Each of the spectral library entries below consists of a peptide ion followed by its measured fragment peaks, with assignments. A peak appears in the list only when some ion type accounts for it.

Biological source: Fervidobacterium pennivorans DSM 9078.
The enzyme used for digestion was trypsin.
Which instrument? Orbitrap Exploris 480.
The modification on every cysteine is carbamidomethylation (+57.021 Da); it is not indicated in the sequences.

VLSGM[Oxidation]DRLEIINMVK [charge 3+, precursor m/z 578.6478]
mz 129.102 abund 27.1 (y1-H2O); mz 130.086 abund 17.7 (y1-NH3); mz 147.112 abund 34.7 (y1); mz 185.165 abund 100.0 (a2); mz 213.159 abund 25.2 (b2)
mz 229.155 abund 6.4 (y2-NH3); mz 246.182 abund 15.7 (y2); mz 377.221 abund 4.0 (y3); mz 385.218 abund 5.9 (int(DRL)); mz 491.262 abund 4.6 (y4)
mz 685.877 abund 4.7 (y12-CH4SO++); mz 717.880 abund 8.1 (y12++); mz 729.390 abund 40.0 (y13-CH4SO++); mz 752.884 abund 4.6 (y13-NH3++); mz 761.390 abund 54.1 (y13++)
mz 808.935 abund 3.6 (y14-H2O++); mz 817.934 abund 14.9 (y14++)
P(correct): 99%